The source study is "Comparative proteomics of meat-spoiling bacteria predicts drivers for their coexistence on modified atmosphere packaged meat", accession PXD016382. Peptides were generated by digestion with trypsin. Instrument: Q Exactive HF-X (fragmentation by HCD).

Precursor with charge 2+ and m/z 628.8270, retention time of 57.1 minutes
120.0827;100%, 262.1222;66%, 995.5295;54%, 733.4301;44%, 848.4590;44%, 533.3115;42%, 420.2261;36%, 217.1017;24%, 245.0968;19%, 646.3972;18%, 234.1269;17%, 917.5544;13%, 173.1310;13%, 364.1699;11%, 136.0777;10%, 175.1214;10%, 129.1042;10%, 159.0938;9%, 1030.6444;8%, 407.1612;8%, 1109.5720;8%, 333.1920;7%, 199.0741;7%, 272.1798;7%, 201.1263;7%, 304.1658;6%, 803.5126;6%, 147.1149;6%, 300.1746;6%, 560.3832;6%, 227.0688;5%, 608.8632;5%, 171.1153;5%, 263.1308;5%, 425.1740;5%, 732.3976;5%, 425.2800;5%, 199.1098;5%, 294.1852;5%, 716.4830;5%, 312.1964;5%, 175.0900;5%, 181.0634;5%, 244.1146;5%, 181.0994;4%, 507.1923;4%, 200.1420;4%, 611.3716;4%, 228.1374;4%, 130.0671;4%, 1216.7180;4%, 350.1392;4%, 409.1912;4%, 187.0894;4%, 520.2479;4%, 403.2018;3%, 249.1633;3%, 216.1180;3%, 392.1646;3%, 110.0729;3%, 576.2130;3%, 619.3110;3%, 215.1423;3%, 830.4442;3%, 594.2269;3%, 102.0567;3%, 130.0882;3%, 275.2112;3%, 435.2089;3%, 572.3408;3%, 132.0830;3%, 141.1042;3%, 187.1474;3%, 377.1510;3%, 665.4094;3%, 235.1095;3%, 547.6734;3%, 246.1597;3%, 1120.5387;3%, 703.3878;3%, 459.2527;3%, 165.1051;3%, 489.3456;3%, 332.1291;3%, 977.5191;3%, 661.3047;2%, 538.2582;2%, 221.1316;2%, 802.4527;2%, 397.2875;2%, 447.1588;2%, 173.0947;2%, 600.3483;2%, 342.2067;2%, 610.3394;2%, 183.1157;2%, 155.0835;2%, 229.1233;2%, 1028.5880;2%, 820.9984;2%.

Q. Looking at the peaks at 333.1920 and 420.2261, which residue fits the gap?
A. The separation is 87.0341, consistent with serine (S) at residue mass 87.0320.

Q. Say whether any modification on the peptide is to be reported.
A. Modifications to report: none.

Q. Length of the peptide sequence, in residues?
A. Length: 11 residues.

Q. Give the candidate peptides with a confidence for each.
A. FNFDSLISSAR - 0.99

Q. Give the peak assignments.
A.
175.1214 y1
246.1597 y2
333.1920 y3
420.2261 y4
533.3115 y5
646.3972 y6
733.4301 y7
848.4590 y8
995.5295 y9
1109.5720 y10
262.1222 b2
409.1912 b3
403.2018 y4-NH3
830.4442 y8-H2O
977.5191 y9-H2O
244.1146 b2-H2O
245.0968 b2-NH3
392.1646 b3-NH3
507.1923 b4-NH3
594.2269 b5-NH3
234.1269 a2
173.1310 int SL-CO
183.1157 int SL-H2O
201.1263 int SL
332.1291 int FDS-H2O
350.1392 int FDS
377.1510 int NFD
120.0827 immonium F
Another precursor seems to contribute: EDPTLLWINSGVATLKK (3+, m/z 629.03): y1 147.1149, y2 275.2112, y4 489.3456, y5 560.3832, y8 803.5126, y9 917.5544, y10 1030.6444, y11 1216.7180